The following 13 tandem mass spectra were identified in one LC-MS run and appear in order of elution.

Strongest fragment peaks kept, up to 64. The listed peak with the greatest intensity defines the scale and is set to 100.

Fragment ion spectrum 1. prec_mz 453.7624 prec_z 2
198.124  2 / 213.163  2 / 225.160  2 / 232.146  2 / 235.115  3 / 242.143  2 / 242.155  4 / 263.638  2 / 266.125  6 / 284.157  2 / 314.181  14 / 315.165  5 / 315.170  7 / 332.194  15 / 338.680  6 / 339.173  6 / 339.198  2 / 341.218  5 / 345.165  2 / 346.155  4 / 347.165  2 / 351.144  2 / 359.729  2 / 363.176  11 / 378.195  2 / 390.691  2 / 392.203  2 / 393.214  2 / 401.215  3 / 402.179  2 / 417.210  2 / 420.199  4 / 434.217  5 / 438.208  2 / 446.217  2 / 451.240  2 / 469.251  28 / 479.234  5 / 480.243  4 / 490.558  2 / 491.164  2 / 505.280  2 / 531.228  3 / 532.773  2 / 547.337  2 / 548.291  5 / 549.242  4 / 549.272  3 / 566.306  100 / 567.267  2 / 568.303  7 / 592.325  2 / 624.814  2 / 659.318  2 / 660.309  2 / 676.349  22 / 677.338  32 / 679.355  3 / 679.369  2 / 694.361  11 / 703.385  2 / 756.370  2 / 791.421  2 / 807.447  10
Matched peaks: y3 +QGK at 332.194 | y4 +H at 469.251 | y5 +P at 566.306 | y6 +Q at 694.361 | y7 +L at 807.447 | b2 +VL at 213.163 | b3 +Q at 341.218 | b6 +PHQ at 703.385 | y3-H2O at 314.181 | y3-NH3 at 315.165 | y4-H2O at 451.240 | y5-NH3 at 549.272 | y6-NH3 at 677.338 | y6-NH3 2+ at 339.173 | HQ internal at 266.125 | QPH internal at 363.176 | PHQG internal at 420.199
Putative peptide: VLQPHQGK
Confidence: 99%
PTMs: none | Molecular formula: C40H67N13O11 | Bonds covered: 6 of 7

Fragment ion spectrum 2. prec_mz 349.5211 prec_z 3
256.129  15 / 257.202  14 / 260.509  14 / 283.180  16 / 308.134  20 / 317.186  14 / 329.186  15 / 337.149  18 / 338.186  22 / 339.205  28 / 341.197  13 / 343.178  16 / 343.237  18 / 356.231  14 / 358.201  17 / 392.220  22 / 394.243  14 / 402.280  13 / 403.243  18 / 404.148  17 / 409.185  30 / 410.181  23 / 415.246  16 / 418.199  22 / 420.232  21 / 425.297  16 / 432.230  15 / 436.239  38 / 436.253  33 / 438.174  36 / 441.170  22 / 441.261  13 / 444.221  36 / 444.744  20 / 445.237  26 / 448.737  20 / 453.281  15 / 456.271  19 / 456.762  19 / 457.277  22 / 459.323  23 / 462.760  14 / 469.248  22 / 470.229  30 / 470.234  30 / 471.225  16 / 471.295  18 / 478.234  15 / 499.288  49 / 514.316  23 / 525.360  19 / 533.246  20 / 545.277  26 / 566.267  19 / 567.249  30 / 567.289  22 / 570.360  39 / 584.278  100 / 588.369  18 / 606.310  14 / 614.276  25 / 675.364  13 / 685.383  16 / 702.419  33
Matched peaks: y4 at 459.323 | y5 +E at 588.369 | y6 +N at 702.419 | y8 2+ +DA at 444.744 | y5-H2O at 570.360 | y6-NH3 at 685.383 | b5-H2O at 441.170
Putative peptide: GTDANEALKK
Confidence: 90%
PTMs: none | Molecular formula: C43H75N13O17 | Bonds covered: 4 of 9

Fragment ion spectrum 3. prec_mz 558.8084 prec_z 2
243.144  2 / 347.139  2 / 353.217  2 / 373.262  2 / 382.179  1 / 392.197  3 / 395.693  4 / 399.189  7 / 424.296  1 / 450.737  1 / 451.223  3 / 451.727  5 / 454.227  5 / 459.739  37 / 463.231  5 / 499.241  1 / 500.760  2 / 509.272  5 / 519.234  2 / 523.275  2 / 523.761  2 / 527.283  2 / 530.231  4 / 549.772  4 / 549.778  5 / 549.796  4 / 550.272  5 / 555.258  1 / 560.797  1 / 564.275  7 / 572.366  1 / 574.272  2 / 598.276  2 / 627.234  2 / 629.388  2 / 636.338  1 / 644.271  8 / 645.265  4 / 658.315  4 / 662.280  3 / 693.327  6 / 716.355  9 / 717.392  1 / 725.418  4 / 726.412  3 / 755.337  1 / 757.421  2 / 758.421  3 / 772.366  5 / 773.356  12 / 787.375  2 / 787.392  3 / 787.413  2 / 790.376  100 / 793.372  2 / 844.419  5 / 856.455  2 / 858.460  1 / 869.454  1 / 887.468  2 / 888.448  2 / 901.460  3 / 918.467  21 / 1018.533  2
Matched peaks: y3 +MNK at 392.197 | y4 +A at 463.231 | y5 +T at 564.275 | y6 +E at 693.327 | y7 +P at 790.376 | y7 2+ at 395.693 | y8 +K at 918.467 | y8 2+ at 459.739 | y9 2+ +V at 509.272 | b4 at 424.296 | b7 +ETA at 725.418 | b8 +M at 856.455 | y2-H2O at 243.144 | y7-H2O at 772.366 | y7-NH3 at 773.356 | y8-NH3 at 901.460 | y8-H2O 2+ at 450.737 | y8-NH3 2+ at 451.223 | y9-NH3 2+ at 500.760 | prec-H2O 2+ at 549.796 | PETA internal at 399.189 | PETAM internal at 530.231 | PETAMN internal at 644.271
Putative peptide: VVKPETAMNK
Confidence: 99%
PTMs: none | Molecular formula: C48H85N13O15S | Bonds covered: 8 of 9

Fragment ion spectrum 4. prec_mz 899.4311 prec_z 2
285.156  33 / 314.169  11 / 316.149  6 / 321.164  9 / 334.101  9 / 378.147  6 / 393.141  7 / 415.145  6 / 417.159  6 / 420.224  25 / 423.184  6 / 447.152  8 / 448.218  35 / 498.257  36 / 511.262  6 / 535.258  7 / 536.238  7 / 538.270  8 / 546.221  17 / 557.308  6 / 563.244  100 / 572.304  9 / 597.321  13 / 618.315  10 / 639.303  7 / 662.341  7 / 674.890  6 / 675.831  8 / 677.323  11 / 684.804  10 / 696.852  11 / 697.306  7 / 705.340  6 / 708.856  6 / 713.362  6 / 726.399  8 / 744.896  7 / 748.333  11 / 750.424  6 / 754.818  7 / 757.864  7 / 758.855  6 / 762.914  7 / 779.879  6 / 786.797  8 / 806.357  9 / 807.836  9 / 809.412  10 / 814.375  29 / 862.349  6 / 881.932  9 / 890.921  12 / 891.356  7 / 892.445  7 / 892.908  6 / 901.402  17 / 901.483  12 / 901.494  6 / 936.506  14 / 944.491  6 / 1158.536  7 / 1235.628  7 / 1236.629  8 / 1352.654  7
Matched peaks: y4 at 498.257 | y5 +V at 597.321 | y8 +PIE at 936.506 | y11 +PSD at 1235.628 | y11 2+ at 618.315 | y12 2+ +D at 675.831 | y14 2+ +NY at 814.375 | b3 +VAN at 285.156 | b4 +Y at 448.218 | b5 +D at 563.244 | b8 +PSD at 862.349 | b5-NH3 at 546.221 | a4 at 420.224 | prec-NH3 2+ at 890.921 | EVS internal at 316.149 | NYD internal at 393.141 | DPSD internal at 415.145 | PSDPIE internal at 639.303 | y11 M+1 at 1236.629
Putative peptide: VANYDPSDPIEVSYTK
Confidence: 90%
PTMs: none | Molecular formula: C80H120N18O29 | Bonds covered: 7 of 15

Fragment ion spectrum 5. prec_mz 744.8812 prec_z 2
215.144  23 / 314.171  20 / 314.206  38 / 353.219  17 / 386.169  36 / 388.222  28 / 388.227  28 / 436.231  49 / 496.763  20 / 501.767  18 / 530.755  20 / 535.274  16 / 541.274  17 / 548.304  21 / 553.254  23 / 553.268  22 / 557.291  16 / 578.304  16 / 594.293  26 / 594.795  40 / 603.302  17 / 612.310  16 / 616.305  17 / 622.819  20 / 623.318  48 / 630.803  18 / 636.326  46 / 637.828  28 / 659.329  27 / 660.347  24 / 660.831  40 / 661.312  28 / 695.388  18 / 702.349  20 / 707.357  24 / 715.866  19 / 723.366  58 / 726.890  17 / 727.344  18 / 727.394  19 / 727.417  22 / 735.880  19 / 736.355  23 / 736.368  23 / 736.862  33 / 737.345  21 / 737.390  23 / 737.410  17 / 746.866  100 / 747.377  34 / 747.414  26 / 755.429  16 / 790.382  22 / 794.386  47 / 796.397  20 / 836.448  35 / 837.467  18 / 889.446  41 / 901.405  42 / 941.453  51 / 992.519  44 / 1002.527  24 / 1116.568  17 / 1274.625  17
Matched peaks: y5 at 535.274 | y6 +T at 636.326 | y7 +A at 707.357 | y8 +S at 794.386 | y9 +F at 941.453 | y12 +VAY at 1274.625 | y12 2+ at 637.828 | b3 +TLV at 314.206 | b5 +AY at 548.304 | b6 +F at 695.388 | prec-H2O 2+ at 735.880 | prec-NH3 2+ at 736.368
Putative peptide: TLVAYFSATGTTEK
Confidence: 99%
PTMs: none | Molecular formula: C67H105N15O23 | Bonds covered: 7 of 13

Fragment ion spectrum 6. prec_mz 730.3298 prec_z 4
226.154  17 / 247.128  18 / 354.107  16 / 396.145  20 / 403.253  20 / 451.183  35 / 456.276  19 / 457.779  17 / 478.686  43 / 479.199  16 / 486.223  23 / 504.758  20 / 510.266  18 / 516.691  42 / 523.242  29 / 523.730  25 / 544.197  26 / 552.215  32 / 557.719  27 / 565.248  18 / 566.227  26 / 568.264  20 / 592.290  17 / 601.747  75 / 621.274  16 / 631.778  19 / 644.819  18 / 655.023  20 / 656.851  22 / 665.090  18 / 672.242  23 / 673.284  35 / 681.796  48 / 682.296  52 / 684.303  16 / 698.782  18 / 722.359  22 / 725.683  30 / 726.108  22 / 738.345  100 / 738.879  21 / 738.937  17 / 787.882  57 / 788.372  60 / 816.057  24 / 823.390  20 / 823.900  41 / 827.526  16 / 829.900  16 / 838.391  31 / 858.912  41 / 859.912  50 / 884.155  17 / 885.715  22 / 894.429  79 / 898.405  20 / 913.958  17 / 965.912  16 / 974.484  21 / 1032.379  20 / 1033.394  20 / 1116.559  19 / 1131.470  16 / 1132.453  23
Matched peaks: y8 2+ at 523.242 | y11 2+ +TDT at 681.796 | y12 2+ +I at 738.345 | y13 2+ +V at 787.882 | y14 2+ +A at 823.390 | y15 2+ +A at 858.912 | y16 2+ +A at 894.429 | b7 2+ at 451.183 | b8 +M at 1032.379 | b8 2+ at 516.691 | b9 2+ +V at 566.227 | b10 2+ +A at 601.747 | y9-NH3 2+ at 565.248 | y11-NH3 2+ at 673.284 | b9-NH3 2+ at 557.719 | y11 2+ M+1 at 682.296
Putative peptide: NNYEHENMVAAAVITDTHETSEWTR
Confidence: 90%
PTMs: none | Molecular formula: C123H184N36O45S | Bonds covered: 9 of 24

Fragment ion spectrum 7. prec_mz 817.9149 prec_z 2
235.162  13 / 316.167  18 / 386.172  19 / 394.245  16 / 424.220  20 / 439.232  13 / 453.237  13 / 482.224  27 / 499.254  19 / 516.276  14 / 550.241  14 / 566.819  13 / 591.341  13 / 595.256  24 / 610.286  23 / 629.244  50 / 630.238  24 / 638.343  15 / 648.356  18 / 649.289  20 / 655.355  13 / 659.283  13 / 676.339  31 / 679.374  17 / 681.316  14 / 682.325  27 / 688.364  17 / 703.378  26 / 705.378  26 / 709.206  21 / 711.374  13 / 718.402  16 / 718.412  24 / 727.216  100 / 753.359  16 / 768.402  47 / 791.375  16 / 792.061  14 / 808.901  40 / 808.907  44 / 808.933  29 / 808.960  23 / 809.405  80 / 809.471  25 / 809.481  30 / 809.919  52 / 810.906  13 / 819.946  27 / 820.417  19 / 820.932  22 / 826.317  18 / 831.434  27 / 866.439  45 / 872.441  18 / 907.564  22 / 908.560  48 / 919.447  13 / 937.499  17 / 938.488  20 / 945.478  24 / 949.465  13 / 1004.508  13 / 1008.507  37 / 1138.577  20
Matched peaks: y5 at 703.378 | y6 +Y at 866.439 | y8 +AA at 1008.507 | b3 +QEQ at 386.172 | b4 +L at 499.254 | b4-NH3 at 482.224 | b5-NH3 at 610.286 | b6-NH3 at 681.316 | prec-H2O 2+ at 808.907 | prec-NH3 2+ at 809.405
Putative peptide: QEQLQAAYEIWQK
Confidence: 90%
PTMs: none | Molecular formula: C74H111N19O23 | Bonds covered: 5 of 12

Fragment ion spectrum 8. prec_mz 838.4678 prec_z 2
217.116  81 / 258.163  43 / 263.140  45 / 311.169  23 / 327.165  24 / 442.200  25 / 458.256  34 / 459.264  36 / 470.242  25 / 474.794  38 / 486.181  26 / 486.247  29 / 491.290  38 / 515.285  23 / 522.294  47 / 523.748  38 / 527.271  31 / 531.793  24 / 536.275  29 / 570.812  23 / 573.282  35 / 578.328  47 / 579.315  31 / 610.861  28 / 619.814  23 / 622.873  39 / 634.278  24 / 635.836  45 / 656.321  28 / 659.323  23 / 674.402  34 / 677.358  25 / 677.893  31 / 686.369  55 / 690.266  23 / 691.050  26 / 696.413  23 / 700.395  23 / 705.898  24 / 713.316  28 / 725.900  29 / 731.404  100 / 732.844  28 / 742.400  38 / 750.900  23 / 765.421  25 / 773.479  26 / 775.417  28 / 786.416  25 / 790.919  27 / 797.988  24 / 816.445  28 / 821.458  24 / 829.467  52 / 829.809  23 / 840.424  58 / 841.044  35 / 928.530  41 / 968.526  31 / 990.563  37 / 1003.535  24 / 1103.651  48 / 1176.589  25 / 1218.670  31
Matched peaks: y4 at 522.294 | y8 at 990.563 | y9 +I at 1103.651 | y10 +D at 1218.670 | y12 2+ +DK at 731.404 | b4 at 458.256 | b5 +D at 573.282 | b6 +I at 686.369 | b13 2+ at 765.421 | prec-H2O 2+ at 829.467
Putative peptide: ITDKDIQINIFEVK
Confidence: 90%
PTMs: none | Molecular formula: C76H126N18O24 | Bonds covered: 6 of 13

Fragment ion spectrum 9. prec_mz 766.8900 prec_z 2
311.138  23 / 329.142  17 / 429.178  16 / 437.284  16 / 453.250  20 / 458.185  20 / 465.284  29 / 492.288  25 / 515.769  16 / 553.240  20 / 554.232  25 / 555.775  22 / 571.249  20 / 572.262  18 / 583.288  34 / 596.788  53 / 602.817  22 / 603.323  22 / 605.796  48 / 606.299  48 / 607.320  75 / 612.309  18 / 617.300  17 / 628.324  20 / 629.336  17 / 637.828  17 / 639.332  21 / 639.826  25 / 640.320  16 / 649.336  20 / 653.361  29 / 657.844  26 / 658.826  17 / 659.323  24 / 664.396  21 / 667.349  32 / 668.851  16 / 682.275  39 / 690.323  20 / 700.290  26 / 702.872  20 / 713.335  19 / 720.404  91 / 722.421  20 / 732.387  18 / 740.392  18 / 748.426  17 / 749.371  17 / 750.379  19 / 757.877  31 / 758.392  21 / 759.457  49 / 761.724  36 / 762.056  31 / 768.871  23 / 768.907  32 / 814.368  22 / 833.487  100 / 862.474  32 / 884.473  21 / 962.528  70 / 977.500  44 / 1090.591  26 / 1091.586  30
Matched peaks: y4 at 492.288 | y5 +D at 607.320 | y6 +L at 720.404 | y7 +L at 833.487 | y8 +E at 962.528 | y9 +Q at 1090.591 | y10 2+ +N at 602.817 | b3 +EAQ at 329.142 | b5 +NQ at 571.249 | b6 +E at 700.290 | y11-H2O 2+ at 657.844 | b3-H2O at 311.138 | b5-H2O at 553.240 | b6-H2O at 682.275 | prec-H2O 2+ at 757.877 | y10 2+ M+1 at 603.323 | y9 M+1 at 1091.586
Putative peptide: EAQNQELLDFVAR
Confidence: 99%
PTMs: none | Molecular formula: C66H105N19O23 | Bonds covered: 7 of 12

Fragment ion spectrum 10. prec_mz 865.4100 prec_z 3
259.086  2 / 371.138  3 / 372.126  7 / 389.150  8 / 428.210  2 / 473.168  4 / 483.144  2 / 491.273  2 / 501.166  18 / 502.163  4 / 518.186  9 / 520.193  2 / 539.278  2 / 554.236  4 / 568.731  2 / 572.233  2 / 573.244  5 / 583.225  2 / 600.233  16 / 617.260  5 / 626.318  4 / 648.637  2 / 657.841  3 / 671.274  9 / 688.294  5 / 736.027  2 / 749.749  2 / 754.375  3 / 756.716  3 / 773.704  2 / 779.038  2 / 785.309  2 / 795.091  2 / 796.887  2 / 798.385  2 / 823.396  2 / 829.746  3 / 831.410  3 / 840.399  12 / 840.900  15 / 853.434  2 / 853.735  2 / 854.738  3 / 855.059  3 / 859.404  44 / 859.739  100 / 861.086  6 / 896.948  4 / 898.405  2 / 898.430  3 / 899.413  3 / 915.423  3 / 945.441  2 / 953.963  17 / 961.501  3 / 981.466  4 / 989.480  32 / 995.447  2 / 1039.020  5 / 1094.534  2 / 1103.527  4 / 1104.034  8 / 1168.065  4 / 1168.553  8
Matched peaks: y5 at 539.278 | y6 +S at 626.318 | y7 +Q at 754.375 | y8 +V at 853.434 | y9 2+ +K at 491.273 | y12 2+ +FAD at 657.841 | y14 2+ +DY at 796.887 | y15 2+ +S at 840.399 | y16 2+ +I at 896.948 | y17 2+ +N at 953.963 | y18 2+ +A at 989.480 | y19 2+ +V at 1039.020 | y20 2+ +E at 1103.527 | y20 3+ at 736.027 | y21 2+ +E at 1168.065 | y21 3+ at 779.038 | b3 +QME at 389.150 | b4 +E at 518.186 | b5 +V at 617.260 | b6 +A at 688.294 | b8 +NI at 915.423 | y15-H2O 2+ at 831.410 | y17-NH3 2+ at 945.441 | y20-H2O 2+ at 1094.534 | b3-H2O at 371.138 | b3-NH3 at 372.126 | b4-NH3 at 501.166 | b5-NH3 at 600.233 | b6-NH3 at 671.274 | b7-NH3 at 785.309 | b8-NH3 at 898.405 | prec-H2O 3+ at 859.404 | prec-NH3 3+ at 859.739 | y15 2+ M+1 at 840.900 | y20 2+ M+1 at 1104.034
Putative peptide: QMEEVANISDYFADKVQSASYAK
Confidence: 99%
PTMs: none | Molecular formula: C113H172N28O40S | Bonds covered: 14 of 22

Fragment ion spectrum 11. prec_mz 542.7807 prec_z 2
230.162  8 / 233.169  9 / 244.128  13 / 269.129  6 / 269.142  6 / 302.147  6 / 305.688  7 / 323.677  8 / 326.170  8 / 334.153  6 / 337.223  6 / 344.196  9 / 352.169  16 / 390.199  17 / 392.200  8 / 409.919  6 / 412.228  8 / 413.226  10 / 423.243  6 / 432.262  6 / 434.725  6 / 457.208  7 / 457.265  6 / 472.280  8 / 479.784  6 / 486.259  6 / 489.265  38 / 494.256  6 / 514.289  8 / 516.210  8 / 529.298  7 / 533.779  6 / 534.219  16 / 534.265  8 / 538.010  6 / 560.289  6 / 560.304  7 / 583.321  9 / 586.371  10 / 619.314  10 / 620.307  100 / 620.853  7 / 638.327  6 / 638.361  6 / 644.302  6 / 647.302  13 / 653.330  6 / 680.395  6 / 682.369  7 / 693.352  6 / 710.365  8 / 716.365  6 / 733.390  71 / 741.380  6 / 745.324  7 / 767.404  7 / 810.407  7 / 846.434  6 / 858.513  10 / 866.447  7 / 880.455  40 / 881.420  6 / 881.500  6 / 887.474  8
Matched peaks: y4 at 390.199 | y5 +V at 489.265 | y6 +M at 620.307 | y7 +L at 733.390 | y8 +F at 880.455 | b3 +GFF at 352.169 | b8 at 881.420 | y3-NH3 at 244.128 | y6-NH3 2+ at 302.147 | y7-NH3 at 716.365 | b3-H2O at 334.153 | prec-H2O 2+ at 533.779 | prec-NH3 2+ at 534.265 | FLM internal at 392.200
Putative peptide: GFFLMVEGGK
Confidence: 99%
PTMs: none | Molecular formula: C51H77N11O13S | Bonds covered: 6 of 9

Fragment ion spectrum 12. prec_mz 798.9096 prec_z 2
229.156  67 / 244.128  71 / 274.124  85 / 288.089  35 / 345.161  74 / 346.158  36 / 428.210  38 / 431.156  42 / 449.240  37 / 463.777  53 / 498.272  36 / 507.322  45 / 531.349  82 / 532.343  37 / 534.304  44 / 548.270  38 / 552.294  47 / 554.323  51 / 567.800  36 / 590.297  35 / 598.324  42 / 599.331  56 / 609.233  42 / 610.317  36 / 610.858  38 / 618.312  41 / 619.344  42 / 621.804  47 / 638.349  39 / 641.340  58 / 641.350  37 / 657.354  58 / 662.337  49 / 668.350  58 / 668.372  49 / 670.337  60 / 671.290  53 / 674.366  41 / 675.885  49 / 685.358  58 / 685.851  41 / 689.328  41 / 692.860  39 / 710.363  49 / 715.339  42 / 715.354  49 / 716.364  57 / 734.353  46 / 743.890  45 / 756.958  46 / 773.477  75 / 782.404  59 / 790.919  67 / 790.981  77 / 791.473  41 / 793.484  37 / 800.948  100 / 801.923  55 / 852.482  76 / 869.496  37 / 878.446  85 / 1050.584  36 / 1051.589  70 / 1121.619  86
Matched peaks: y5 at 531.349 | y7 +EL at 773.477 | y9 +NY at 1050.584 | y10 +A at 1121.619 | b3 +MAA at 274.124 | b4 +A at 345.161 | y11-NH3 2+ at 618.312
Putative peptide: MAAAMANYELGLLTK
Confidence: 90%
PTMs: none | Molecular formula: C70H117N17O21S2 | Bonds covered: 6 of 14

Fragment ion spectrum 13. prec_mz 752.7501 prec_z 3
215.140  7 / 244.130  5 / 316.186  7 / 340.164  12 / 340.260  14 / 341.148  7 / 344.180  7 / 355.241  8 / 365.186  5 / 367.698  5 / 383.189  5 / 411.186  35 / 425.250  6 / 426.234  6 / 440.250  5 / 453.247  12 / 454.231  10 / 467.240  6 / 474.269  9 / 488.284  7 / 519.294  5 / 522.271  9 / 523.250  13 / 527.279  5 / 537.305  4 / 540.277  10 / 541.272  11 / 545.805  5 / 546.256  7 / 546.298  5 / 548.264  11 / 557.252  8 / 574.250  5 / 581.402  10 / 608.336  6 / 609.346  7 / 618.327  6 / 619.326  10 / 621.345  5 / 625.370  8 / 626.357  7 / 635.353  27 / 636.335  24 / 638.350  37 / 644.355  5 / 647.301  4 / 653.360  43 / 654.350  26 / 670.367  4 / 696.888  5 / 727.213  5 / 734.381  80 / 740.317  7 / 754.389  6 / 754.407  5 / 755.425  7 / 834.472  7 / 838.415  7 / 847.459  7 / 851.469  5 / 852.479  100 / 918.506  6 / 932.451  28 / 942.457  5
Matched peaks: y4 at 474.269 | y6 +PY at 734.381 | y6 2+ at 367.698 | y7 +I at 847.459 | y8 +A at 918.506 | y16 2+ at 838.415 | b3 +LIL at 340.260 | b5 +LQ at 581.402 | y5-H2O at 619.326
Putative peptide: LILLQPATATDNSAIPYAIDR
Confidence: 90%
PTMs: none | Molecular formula: C101H166N26O32 | Bonds covered: 6 of 20

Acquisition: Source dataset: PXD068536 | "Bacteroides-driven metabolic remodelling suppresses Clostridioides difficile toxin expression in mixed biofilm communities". The sample material stems from Phocaeicola dorei CL02T00C15. Sample details: strain: CL02T00C15; medium: SAB+ broth. Digestion of the proteins employed trypsin. Which instrument? timsTOF Pro.